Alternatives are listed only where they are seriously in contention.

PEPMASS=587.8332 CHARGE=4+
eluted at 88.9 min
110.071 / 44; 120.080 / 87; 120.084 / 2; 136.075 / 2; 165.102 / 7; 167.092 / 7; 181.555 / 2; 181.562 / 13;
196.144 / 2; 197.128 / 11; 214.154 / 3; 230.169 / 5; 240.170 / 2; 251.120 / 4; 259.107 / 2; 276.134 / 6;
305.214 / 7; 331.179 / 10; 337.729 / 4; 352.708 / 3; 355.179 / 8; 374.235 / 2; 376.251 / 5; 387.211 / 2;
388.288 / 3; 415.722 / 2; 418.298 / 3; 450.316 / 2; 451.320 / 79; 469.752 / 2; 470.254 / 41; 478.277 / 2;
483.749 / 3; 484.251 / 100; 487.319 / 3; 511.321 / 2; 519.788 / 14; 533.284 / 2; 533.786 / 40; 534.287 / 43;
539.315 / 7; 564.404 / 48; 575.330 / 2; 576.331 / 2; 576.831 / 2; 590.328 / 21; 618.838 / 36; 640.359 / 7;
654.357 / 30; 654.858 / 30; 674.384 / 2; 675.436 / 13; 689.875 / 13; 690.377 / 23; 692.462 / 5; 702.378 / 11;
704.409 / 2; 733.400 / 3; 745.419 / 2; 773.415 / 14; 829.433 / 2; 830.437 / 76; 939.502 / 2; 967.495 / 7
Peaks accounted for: 110.071 = Imm-H; 120.080 = Imm-F; 136.075 = Imm-Y; 276.134 = FQ internal; 305.214 = intact tag; 376.251 = b1; 451.320 = y1; 484.251 = b6(2+); 511.321 = a2; 533.786 = b7(2+); 534.287 = b7(2+) iso1; 539.315 = b2; 564.404 = y2; 590.328 = b8(2+); 618.838 = b9(2+); 654.357 = b10(2+); 654.858 = b10(2+) iso1; 674.384 = a3; 675.436 = y3-NH3; 689.875 = b11(2+); 692.462 = y3; 702.378 = b3; 745.419 = a4; 773.415 = b4; 830.437 = b5; 939.502 = a6; 967.495 = b6
Top hit: [TMTpro]-AYYAGHVLGAAMFQIK[TMTpro]
Confidence in the match: 99%
Mods: a TMTpro tag on the N-terminus and a TMTpro tag on K16
Elemental formula: C98[13C]14H172N22[15N]4O26S
Precursor mass error: +1.2 ppm
Intensity explained: 78%
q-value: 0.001
Precursor neutral mass: 2347.304 Da
Stretches of unproven order: M12-F13

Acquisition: The sample derives from Homo sapiens. Proteolysis: trypsin. The measurements used Orbitrap Eclipse as the mass spectrometer and HCD for fragmentation.